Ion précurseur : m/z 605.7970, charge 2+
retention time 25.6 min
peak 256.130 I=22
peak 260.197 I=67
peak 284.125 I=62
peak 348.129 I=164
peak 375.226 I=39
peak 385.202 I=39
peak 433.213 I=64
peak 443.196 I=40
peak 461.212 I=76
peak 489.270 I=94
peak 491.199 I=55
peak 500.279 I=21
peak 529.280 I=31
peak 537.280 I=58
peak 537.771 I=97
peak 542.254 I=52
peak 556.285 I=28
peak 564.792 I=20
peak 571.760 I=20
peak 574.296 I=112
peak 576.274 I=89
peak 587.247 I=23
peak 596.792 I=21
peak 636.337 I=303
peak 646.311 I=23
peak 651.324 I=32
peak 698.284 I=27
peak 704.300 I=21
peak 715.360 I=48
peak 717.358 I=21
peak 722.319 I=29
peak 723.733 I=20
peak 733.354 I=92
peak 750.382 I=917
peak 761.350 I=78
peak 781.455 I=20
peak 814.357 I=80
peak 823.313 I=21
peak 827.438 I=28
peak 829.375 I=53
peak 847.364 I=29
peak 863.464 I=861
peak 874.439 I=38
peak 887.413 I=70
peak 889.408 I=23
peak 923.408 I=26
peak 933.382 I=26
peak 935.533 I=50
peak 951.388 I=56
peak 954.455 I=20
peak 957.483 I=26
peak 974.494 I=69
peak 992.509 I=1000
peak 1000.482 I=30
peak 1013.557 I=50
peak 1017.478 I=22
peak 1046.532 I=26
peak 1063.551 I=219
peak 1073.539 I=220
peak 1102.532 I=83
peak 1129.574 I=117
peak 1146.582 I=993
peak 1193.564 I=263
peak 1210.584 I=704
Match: M(+15.99)AEINFNDLK - 99%
Elemental formula: C52H83N13O18S
Theoretical neutral mass: 1209.5700 Da
Precursor error: +7.8 ppm
Matched intensity: 61%
Backbone bonds with an ion: 8 of 9
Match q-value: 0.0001
Measured neutral mass: 1209.579 Da
Order taken from the database: L9-K10
Peak annotations: y(8) = 992.509; y(6) = 750.382; y(7) = 863.464; parent = 1210.584; y(5) = 636.337; y(9) = 1063.551; b(3) = 348.129; y(4) = 489.270; y(6)-NH3 = 733.354; b(4) = 461.212; y(8)-H2O = 974.494; y(2) = 260.197; a(4) = 433.213; b(3)-CH4SO = 284.125; b(8) = 951.388; b(4)-H2O = 443.196; y(3) = 375.226; b(9)-CH4SO = 1000.482; b(6) = 722.319; y(9)-NH3 = 1046.532; b(8)-H2O = 933.382; parent-H2O^2+ = 596.792; b(6)-H2O = 704.300

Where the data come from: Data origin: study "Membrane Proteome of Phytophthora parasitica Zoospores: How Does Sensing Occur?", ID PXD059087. The sample under study is from Phytophthora nicotianae. Experimental condition: material: zoospore flagella membrane fraction; time: zoospore stage; medium: V8 liquid medium, then 2% water agar for 7 days, zoospores released in water; extract: membrane-enriched (Mem-PER), SDS-PAGE gel band in-gel tryptic digest. The protein sample was treated with trypsin for digestion. Analysis was carried out on timsTOF Pro.